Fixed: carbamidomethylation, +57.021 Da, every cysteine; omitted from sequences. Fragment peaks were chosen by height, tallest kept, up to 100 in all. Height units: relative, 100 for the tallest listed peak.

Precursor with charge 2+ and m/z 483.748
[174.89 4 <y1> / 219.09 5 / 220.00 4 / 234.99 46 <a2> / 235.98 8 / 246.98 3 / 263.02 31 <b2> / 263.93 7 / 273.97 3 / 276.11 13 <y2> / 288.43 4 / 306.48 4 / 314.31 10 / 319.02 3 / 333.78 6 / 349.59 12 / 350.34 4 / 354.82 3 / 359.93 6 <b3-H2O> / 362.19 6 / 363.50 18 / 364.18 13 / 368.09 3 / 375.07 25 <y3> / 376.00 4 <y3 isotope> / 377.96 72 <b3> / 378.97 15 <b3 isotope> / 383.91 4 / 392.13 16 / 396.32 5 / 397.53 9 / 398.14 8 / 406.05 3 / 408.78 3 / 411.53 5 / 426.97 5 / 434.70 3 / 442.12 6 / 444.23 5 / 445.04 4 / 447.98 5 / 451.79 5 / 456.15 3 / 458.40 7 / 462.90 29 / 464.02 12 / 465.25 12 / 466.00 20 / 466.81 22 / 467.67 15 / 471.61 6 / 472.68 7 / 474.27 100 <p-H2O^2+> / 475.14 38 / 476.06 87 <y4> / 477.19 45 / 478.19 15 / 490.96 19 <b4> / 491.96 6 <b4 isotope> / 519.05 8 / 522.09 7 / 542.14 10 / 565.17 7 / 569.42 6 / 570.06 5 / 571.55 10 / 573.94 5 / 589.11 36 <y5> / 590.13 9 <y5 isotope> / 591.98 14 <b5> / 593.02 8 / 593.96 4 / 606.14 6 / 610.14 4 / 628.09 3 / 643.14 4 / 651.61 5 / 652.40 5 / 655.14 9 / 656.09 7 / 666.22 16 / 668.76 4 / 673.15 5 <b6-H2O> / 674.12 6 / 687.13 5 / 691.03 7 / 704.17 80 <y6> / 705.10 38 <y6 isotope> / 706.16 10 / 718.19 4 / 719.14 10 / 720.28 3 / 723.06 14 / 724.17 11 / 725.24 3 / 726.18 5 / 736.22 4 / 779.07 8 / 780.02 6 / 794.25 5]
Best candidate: DFDITVTR
Probability: 0.98
Modifications: none; Share of listed intensity explained: 48%; Bonds covered: 6 of 7; Observed mass: 965.481 Da

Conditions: The protease here was trypsin. The peptide ions were fragmented by CID. Low-resolution MS/MS; allow 0.5 m/z on fragment masses.